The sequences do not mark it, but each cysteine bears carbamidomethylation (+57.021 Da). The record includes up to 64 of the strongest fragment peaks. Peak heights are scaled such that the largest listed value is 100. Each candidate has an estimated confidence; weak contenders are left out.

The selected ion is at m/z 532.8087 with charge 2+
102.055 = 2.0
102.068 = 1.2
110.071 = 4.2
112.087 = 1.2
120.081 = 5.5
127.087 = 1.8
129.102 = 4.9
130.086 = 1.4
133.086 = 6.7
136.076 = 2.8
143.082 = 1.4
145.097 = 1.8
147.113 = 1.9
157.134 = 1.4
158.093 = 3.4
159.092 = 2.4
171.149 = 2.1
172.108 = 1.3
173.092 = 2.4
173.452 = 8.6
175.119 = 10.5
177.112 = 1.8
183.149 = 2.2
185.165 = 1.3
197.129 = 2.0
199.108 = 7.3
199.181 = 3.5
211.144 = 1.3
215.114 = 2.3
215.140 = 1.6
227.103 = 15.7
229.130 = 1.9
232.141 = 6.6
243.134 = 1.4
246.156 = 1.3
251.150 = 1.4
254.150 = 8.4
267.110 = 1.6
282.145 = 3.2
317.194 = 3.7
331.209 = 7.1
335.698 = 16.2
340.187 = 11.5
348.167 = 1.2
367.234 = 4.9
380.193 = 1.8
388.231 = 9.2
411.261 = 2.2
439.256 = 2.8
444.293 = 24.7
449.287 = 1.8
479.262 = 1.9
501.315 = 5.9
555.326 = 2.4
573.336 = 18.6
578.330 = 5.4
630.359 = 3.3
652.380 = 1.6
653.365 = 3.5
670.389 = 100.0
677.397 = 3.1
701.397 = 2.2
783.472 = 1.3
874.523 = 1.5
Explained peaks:
175.119 y1
232.141 y2
331.209 y3
444.293 y4
573.336 y5
670.389 y6
335.698 y6++
783.472 y7
282.145 b3
158.093 y1-NH3
215.114 y2-NH3
555.326 y5-H2O
652.380 y6-H2O
653.365 y6-NH3
254.150 a3
183.149 internal-IP-CO
199.108 internal-PE-CO
211.144 internal-IP
215.140 internal-EL-CO
227.103 internal-PE
243.134 internal-EL
340.187 internal-IPE
439.256 internal-PELV
102.055 immonium E
112.087 immonium R-NH3
Ranked matches:
1. (pyro)-QGIIPELVGR (high)
PTMs: cyclisation to pyroglutamate on the N-terminus
Monoisotopic mass: 1063.6026 Da
Mass error: +0.2 ppm
Share of listed intensity explained: 69%
Bond coverage: 7 of 9
Source protein: ATP-dependent Clp protease ATP-binding subunit ClpX (clpX, Q8RHJ9)
Organism: Fusobacterium nucleatum
Likely also present: VVLHEVLTAELAAAR [z=3] - y2 246.156, y3 317.194, y4 388.231, b4 449.287, y5 501.315, b5 578.330, y6 630.359, b6 677.397, y7 701.397

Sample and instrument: Species sampled: Fusobacterium nucleatum subsp. nucleatum ATCC 23726. Conditions of this sample: strain: ATCC 23726; material: cells; genome: NZ_CP028109.1. Enzyme: trypsin. Setup: Orbitrap Fusion, HCD.